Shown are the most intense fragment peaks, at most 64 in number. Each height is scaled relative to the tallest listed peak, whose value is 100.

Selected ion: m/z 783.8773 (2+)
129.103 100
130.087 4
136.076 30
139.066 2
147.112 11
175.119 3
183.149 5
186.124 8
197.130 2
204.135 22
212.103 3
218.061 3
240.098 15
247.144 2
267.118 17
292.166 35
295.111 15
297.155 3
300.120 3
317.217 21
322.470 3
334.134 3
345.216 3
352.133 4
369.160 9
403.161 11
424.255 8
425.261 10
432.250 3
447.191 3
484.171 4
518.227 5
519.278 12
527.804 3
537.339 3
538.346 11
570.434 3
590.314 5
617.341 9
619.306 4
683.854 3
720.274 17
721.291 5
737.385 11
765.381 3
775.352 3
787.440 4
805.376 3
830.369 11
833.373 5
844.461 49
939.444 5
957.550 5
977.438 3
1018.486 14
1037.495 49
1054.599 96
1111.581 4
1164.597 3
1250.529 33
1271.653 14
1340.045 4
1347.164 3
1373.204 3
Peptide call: [-17.0265]-QQYKPSDFASDLGK [99%]
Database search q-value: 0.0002
Species: Trichoplusia ni
Observed mass: 1565.740 Da
Peak identities: 129.103 is y1-H2O+ | 130.087 is y1-NH3+ | 136.076 is imm(Y) | 147.112 is y1+ | 186.124 is y2-H2O+ | 204.135 is y2+ | 212.103 is a2+ | 240.098 is b2+ | 300.120 is int(PSD) | 317.217 is y3+ | 403.161 is b3+ | 432.250 is y4+ | 447.191 is int(PSDF) | 518.227 is int(PSDFA) | 519.278 is y5+ | 590.314 is y6+ | 737.385 is y7+ | 830.369 is b7+ | 939.444 is y9+ | 977.438 is b8+ | 1018.486 is y10-H2O+ | 1164.597 is y11+ | 1250.529 is b11+

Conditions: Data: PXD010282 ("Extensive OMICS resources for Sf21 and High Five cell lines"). The study's record names Spodoptera frugiperda and Trichoplusia ni. Recorded for this sample: strain: High Five; material: cells; extract: tryptic peptides, high pH reversed-phase prefractionated; method: MaxQuant Andromeda peak list, HCD FTMS. The peptides come from proteins digested with trypsin. Fragments with a clear isotope pattern were recalculated as singly charged ions.